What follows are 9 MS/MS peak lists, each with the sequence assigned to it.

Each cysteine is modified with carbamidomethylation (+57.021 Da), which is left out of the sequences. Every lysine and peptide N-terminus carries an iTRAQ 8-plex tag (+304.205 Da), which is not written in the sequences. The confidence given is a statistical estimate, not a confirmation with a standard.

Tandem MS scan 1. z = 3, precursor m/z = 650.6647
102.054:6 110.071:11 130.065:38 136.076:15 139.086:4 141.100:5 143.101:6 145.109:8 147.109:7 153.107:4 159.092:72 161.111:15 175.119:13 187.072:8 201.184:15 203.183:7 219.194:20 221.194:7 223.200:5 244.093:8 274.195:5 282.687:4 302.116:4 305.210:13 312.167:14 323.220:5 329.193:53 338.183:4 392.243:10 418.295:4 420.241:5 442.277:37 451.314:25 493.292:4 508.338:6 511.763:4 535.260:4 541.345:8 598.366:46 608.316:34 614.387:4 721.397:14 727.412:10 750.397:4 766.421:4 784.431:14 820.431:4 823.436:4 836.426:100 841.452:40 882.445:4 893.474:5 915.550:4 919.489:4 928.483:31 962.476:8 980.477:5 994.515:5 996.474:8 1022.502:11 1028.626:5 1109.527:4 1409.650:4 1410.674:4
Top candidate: STDLDWSGGEGVLPGR
P(correct): 99%
Other possibilities: -
Precursor error: -3.8 ppm | Residues the ladder does not order: P14-G15
Peak labels:
| m/z | ion |
|---|---|
| 102.054 | Imm-E |
| 159.092 | Imm-W |
| 175.119 | y1+ |
| 187.072 | internal GE |
| 244.093 | internal GGE |
| 305.210 | whole tag |
| 312.167 | y3-NH3+ |
| 329.193 | y3+ |
| 392.243 | b1+ |
| 442.277 | y4+ |
| 493.292 | b2+ |
| 541.345 | y5+ |
| 598.366 | y6+ |
| 608.316 | b3+ |
| 721.397 | b4+ |
| 727.412 | y7+ |
| 766.421 | y8-H2O+ |
| 784.431 | y8+ |
| 823.436 | y9-H2O+ |
| 836.426 | b5+ |
| 841.452 | y9+ |
| 928.483 | y10+ |
| 994.515 | a6+ |
| 1022.502 | b6+ |
| 1409.650 | b11+ |

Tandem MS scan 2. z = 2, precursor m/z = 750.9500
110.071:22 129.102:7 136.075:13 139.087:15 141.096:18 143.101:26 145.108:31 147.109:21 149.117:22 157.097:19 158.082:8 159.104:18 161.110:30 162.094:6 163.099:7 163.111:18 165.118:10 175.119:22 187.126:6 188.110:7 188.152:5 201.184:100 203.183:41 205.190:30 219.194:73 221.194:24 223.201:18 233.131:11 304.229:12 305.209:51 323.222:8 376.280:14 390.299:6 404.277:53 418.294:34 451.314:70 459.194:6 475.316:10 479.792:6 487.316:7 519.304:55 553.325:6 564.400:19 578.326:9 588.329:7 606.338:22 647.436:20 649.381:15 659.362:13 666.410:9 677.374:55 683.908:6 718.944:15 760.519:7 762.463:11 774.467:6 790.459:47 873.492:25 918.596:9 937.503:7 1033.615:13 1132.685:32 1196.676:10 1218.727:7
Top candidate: VDSALM[+15.9949]LK
P(correct): 99%
Other possibilities: -
Precursor error: +0.8 ppm | Residues the ladder does not order: none
Peak labels:
| m/z | ion |
|---|---|
| 305.209 | whole tag |
| 376.280 | a1+ |
| 404.277 | b1+ |
| 451.314 | y1+ |
| 519.304 | b2+ |
| 564.400 | y2+ |
| 588.329 | b3-H2O+ |
| 606.338 | b3+ |
| 647.436 | y3-CH4SO+ |
| 649.381 | a4+ |
| 659.362 | b4-H2O+ |
| 677.374 | b4+ |
| 718.944 | p-CH4SO++ |
| 760.519 | y4-CH4SO+ |
| 762.463 | a5+ |
| 790.459 | b5+ |
| 873.492 | b6-CH4SO+ |
| 937.503 | b6+ |
| 1033.615 | y7-CH4SO+ |

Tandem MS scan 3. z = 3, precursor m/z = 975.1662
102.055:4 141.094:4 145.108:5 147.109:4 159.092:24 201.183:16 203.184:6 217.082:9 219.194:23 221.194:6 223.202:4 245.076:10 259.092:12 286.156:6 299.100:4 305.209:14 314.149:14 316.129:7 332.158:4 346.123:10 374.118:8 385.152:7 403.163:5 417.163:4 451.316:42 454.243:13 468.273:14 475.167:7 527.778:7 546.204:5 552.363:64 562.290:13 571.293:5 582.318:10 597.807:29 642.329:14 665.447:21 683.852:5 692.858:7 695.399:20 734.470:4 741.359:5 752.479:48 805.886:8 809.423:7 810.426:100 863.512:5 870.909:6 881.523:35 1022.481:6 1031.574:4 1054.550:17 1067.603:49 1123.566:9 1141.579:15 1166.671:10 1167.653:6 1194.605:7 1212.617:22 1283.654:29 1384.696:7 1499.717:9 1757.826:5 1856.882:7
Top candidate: YNLDPFSAATDEEVWESLTK
P(correct): 99%
Other possibilities: -
Precursor error: +0.7 ppm | Residues the ladder does not order: P5-F6
Peak labels:
| m/z | ion |
|---|---|
| 102.055 | Imm-E |
| 159.092 | Imm-W |
| 217.082 | internal TD |
| 245.076 | internal DE |
| 259.092 | internal EE |
| 286.156 | internal VW |
| 305.209 | whole tag |
| 314.149 | internal PFS-H2O |
| 316.129 | internal WE |
| 332.158 | internal PFS |
| 346.123 | internal TDE |
| 374.118 | internal DEE |
| 385.152 | internal WES-H2O |
| 403.163 | internal WES |
| 417.163 | internal ATDE |
| 451.316 | y1+ |
| 468.273 | b1+ |
| 475.167 | internal TDEE |
| 552.363 | y2+ |
| 582.318 | b2+ |
| 665.447 | y3+ |
| 695.399 | b3+ |
| 734.470 | y4-H2O+ |
| 752.479 | y4+ |
| 810.426 | b4+ |
| 863.512 | y5-H2O+ |
| 881.523 | y5+ |
| 1054.550 | b6+ |
| 1067.603 | y6+ |
| 1123.566 | b7-H2O+ |
| 1141.579 | b7+ |
| 1166.671 | y7+ |
| 1194.605 | b8-H2O+ |
| 1212.617 | b8+ |
| 1283.654 | b9+ |
| 1384.696 | b10+ |
| 1499.717 | b11+ |
| 1757.826 | b13+ |
| 1856.882 | b14+ |

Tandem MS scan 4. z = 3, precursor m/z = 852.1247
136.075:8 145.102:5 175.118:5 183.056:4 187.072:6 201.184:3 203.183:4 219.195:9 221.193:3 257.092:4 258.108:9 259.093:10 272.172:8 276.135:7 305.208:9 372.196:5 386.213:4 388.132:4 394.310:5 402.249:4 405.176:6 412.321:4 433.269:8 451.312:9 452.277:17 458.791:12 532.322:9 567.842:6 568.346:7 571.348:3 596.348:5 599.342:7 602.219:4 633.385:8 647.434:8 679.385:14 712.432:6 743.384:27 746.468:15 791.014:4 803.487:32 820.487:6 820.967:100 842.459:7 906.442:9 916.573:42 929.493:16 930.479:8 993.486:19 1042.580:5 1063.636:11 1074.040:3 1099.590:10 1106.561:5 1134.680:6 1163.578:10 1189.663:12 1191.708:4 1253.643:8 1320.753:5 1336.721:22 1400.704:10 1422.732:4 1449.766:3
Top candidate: QSILGIFAGEAGLSYPLM[+15.9949]NPR
P(correct): 99%
Other possibilities: -
Precursor error: -1.8 ppm | Residues the ladder does not order: S2-I3, P16-M18
Peak labels:
| m/z | ion |
|---|---|
| 136.075 | Imm-Y |
| 175.118 | y1+ |
| 258.108 | internal AGE |
| 272.172 | y2+ |
| 276.135 | internal FAG |
| 372.196 | y6++ |
| 386.213 | y3+ |
| 405.176 | internal FAGE |
| 433.269 | b1+ |
| 633.385 | b3+ |
| 679.385 | y6-CH4SO+ |
| 743.384 | y6+ |
| 746.468 | b4+ |
| 803.487 | b5+ |
| 906.442 | y7+ |
| 916.573 | b6+ |
| 993.486 | y8+ |
| 1063.636 | b7+ |
| 1099.590 | y10-CH4SO+ |
| 1106.561 | y9+ |
| 1134.680 | b8+ |
| 1163.578 | y10+ |
| 1191.708 | b9+ |
| 1320.753 | b10+ |

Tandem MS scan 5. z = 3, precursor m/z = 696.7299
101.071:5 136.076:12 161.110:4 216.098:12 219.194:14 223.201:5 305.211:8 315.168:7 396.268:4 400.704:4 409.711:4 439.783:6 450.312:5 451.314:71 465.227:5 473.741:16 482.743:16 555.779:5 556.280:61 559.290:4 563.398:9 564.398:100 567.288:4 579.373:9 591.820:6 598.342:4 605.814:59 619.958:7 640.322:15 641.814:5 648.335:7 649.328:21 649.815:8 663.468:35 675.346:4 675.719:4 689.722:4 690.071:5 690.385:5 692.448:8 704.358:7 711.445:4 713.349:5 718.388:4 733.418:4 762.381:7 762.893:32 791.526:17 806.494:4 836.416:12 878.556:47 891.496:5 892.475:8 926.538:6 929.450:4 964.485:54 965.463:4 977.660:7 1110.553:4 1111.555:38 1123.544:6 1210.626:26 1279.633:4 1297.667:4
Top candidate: EVDSTQFVSQVLK
P(correct): 99%
Other possibilities: -
Precursor error: -2.2 ppm | Residues the ladder does not order: E1-T5
Peak labels:
| m/z | ion |
|---|---|
| 101.071 | Imm-Q |
| 216.098 | internal SQ |
| 305.211 | whole tag |
| 396.268 | y4++ |
| 439.783 | y5++ |
| 451.314 | y1+ |
| 564.398 | y2+ |
| 663.468 | y3+ |
| 791.526 | y4+ |
| 836.416 | b5+ |
| 878.556 | y5+ |
| 964.485 | b6+ |
| 1111.555 | b7+ |
| 1210.626 | b8+ |
| 1279.633 | b9-H2O+ |
| 1297.667 | b9+ |

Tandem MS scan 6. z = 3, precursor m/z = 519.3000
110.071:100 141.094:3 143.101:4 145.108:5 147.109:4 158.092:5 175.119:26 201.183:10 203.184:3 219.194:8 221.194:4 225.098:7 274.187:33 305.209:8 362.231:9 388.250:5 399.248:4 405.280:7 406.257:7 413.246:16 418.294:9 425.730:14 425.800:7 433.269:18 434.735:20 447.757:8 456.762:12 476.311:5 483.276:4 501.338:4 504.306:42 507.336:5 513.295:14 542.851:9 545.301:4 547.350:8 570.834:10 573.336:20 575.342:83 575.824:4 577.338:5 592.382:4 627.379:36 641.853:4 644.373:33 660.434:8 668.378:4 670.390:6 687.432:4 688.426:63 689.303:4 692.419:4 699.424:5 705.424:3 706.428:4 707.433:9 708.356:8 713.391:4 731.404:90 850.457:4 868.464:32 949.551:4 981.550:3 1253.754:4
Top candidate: GAAALHSAGIEVR
P(correct): 99%
Other possibilities: -
Precursor error: -0.2 ppm | Residues the ladder does not order: G9-I10
Peak labels:
| m/z | ion |
|---|---|
| 110.071 | Imm-H |
| 158.092 | y1-NH3+ |
| 175.119 | y1+ |
| 225.098 | internal HS |
| 274.187 | y2+ |
| 362.231 | b1+ |
| 405.280 | a2+ |
| 413.246 | b6++ |
| 425.730 | y8-H2O++ |
| 433.269 | b2+ |
| 434.735 | y8++ |
| 447.757 | b7-H2O++ |
| 456.762 | b7++ |
| 476.311 | a3+ |
| 483.276 | b8-H2O++ |
| 504.306 | b3+ |
| 513.295 | p-H2O+++ |
| 547.350 | a4+ |
| 573.336 | y5+ |
| 575.342 | b4+ |
| 577.338 | b10++ |
| 641.853 | b11++ |
| 644.373 | y6+ |
| 660.434 | a5+ |
| 688.426 | b5+ |
| 713.391 | y7-H2O+ |
| 731.404 | y7+ |
| 850.457 | y8-H2O+ |
| 868.464 | y8+ |
| 981.550 | y9+ |

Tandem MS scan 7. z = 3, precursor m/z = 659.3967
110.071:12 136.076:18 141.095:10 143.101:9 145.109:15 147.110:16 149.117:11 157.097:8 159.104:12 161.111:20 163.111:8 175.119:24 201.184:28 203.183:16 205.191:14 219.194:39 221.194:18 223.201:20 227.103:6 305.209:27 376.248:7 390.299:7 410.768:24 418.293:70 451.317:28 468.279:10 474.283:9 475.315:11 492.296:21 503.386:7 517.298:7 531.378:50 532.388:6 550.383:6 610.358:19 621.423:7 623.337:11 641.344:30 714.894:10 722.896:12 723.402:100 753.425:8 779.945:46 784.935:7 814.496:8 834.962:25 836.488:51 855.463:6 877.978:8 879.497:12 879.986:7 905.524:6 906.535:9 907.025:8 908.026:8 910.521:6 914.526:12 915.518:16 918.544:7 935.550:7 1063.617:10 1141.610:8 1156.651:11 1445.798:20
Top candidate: LLPEGVQDVNKR
P(correct): 99%
Other possibilities: -
Precursor error: +0.3 ppm | Residues the ladder does not order: P3-E4, V9-K11
Peak labels:
| m/z | ion |
|---|---|
| 175.119 | y1+ |
| 390.299 | a1+ |
| 410.768 | y4++ |
| 418.293 | b1+ |
| 468.279 | y5++ |
| 503.386 | a2+ |
| 531.378 | b2+ |
| 610.358 | y8++ |
| 714.894 | y10-NH3++ |
| 723.402 | y10++ |
| 779.945 | y11++ |
| 814.496 | b5+ |
| 918.544 | y5-NH3+ |
| 935.550 | y5+ |
| 1063.617 | y6+ |
| 1156.651 | b8+ |
| 1445.798 | y10+ |

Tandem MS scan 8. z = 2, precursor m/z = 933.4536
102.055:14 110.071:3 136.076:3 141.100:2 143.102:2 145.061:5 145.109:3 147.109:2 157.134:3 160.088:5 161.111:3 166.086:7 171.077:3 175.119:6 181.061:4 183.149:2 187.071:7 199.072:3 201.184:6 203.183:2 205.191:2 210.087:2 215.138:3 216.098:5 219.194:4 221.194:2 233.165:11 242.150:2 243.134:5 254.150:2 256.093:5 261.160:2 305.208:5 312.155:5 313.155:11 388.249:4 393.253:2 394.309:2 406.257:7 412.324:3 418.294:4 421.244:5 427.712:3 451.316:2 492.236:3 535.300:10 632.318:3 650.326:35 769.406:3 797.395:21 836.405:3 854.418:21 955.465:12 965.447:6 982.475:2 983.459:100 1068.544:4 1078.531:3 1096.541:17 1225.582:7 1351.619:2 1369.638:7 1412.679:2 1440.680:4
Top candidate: TEDFGEIESGALFF
P(correct): 99%
Other possibilities: -
Precursor error: -6.0 ppm | Residues the ladder does not order: S9-G10
Peak labels:
| m/z | ion |
|---|---|
| 102.055 | Imm-E |
| 145.061 | internal SG |
| 166.086 | y1+ |
| 187.071 | internal GE |
| 215.138 | internal EI-CO |
| 216.098 | internal SGA |
| 233.165 | internal LF-CO |
| 242.150 | internal GAL |
| 243.134 | internal EI |
| 261.160 | internal LF |
| 313.155 | y2+ |
| 406.257 | b1+ |
| 535.300 | b2+ |
| 632.318 | b3-H2O+ |
| 650.326 | b3+ |
| 769.406 | a4+ |
| 797.395 | b4+ |
| 836.405 | b5-H2O+ |
| 854.418 | b5+ |
| 955.465 | a6+ |
| 965.447 | b6-H2O+ |
| 983.459 | b6+ |
| 1068.544 | a7+ |
| 1078.531 | b7-H2O+ |
| 1096.541 | b7+ |
| 1225.582 | b8+ |
| 1351.619 | b10-H2O+ |
| 1369.638 | b10+ |
| 1412.679 | a11+ |
| 1440.680 | b11+ |

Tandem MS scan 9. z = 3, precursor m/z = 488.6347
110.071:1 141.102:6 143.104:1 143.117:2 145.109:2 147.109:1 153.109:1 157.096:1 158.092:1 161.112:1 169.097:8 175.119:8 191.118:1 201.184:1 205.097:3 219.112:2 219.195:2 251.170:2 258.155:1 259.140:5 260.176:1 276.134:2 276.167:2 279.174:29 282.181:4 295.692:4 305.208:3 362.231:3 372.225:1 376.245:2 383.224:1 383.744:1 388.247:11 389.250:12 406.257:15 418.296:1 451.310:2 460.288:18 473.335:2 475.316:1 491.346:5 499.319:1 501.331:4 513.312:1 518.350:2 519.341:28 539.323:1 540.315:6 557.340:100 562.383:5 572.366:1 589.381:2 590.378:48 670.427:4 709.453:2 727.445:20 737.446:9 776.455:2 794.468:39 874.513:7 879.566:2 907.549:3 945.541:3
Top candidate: TLAFGLPALTR
P(correct): 99%
Other possibilities: -
Precursor error: +0.6 ppm | Residues the ladder does not order: none
Peak labels:
| m/z | ion |
|---|---|
| 141.102 | internal PA-CO |
| 158.092 | y1-NH3+ |
| 169.097 | internal PA |
| 175.119 | y1+ |
| 191.118 | internal AF-CO |
| 205.097 | internal FG |
| 219.112 | internal AF |
| 258.155 | y2-H2O+ |
| 259.140 | y2-NH3+ |
| 276.134 | internal AFG |
| 276.167 | y2+ |
| 279.174 | y5++ |
| 282.181 | internal LPA |
| 372.225 | y3-NH3+ |
| 389.250 | y3+ |
| 406.257 | b1+ |
| 460.288 | y4+ |
| 491.346 | a2+ |
| 501.331 | b2-H2O+ |
| 519.341 | b2+ |
| 539.323 | y5-H2O+ |
| 540.315 | y5-NH3+ |
| 557.340 | y5+ |
| 562.383 | a3+ |
| 572.366 | b3-H2O+ |
| 590.378 | b3+ |
| 670.427 | y6+ |
| 709.453 | a4+ |
| 727.445 | y7+ |
| 737.446 | b4+ |
| 776.455 | b5-H2O+ |
| 794.468 | b5+ |
| 874.513 | y8+ |
| 907.549 | b6+ |
| 945.541 | y9+ |

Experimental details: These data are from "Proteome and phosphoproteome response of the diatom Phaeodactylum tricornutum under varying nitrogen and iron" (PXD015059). The biological source of the sample is Phaeodactylum tricornutum. Enzyme: trypsin. The peptides were measured on LTQ Orbitrap Velos.